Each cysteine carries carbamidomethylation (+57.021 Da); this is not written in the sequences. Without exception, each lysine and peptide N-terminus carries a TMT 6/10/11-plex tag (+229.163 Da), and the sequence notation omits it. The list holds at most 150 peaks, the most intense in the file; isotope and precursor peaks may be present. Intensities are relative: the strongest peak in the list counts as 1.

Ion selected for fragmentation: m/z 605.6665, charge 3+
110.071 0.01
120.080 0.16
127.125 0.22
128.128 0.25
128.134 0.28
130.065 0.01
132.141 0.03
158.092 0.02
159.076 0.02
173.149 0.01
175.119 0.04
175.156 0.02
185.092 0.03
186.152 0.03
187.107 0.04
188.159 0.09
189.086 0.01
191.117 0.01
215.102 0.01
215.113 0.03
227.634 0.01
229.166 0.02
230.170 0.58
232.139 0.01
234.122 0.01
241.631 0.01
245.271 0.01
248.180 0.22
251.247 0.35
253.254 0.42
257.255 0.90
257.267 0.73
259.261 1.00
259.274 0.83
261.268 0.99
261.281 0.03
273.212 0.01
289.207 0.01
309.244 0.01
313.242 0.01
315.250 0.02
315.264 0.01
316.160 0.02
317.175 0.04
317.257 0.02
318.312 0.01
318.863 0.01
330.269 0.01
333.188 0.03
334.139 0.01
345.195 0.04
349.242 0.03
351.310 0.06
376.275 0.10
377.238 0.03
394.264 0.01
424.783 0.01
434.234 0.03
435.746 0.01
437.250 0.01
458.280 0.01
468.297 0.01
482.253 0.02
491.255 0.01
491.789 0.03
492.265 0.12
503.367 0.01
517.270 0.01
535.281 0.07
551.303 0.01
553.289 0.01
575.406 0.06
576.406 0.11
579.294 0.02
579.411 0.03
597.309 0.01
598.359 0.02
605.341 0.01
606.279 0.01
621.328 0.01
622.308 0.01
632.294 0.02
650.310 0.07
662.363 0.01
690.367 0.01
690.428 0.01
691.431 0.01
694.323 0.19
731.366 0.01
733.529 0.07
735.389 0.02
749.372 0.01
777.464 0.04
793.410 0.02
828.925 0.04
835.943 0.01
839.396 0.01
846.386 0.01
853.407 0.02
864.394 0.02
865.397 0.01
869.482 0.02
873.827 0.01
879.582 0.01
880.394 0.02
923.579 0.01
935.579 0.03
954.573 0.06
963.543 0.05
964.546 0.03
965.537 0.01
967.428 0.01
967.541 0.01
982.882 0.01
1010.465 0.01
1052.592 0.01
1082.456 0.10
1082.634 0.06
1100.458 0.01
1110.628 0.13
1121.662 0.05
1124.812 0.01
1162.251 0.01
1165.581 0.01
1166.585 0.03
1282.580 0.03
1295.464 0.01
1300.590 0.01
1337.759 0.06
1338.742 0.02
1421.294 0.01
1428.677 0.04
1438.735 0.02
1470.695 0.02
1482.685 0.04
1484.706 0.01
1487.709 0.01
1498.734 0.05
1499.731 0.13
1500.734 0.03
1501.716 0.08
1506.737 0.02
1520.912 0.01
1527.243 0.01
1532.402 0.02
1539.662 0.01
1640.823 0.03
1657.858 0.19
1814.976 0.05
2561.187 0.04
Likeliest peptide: FN(deam)SDWSDKK
Certainty: high
Modified residues: deamidation on N2
Intensity explained: 22%
Bonds covered: 8 of 8
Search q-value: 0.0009
Precursor neutral mass: 1813.978 Da
Peak identities:
imm(F): 120.080
reporter: 127.125
reporter: 128.128
reporter: 128.134
tag ion: 230.170
a1: 349.242
y1: 376.275
b1: 377.238
y3++: 424.783
y4++: 468.297
b2: 492.265
a3: 551.303
b3: 579.294
y7++: 662.363
b4: 694.323
y2: 733.529
b5: 880.394
y4: 935.579
b6: 967.428
b7: 1082.456
y5: 1121.662
y8: 1438.735
parent: 1814.976

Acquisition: The sample derives from Mytilus galloprovincialis. The sample: material: oocytes; multiplexed conditions: seawater control, DMSO 1.5 M, ethylene glycol 1.5 M, each cryoprotectant with flash freezing or monitored slow freezing; fraction: 5. Digestion protease: trypsin. For these measurements the instrument was LTQ Orbitrap Elite.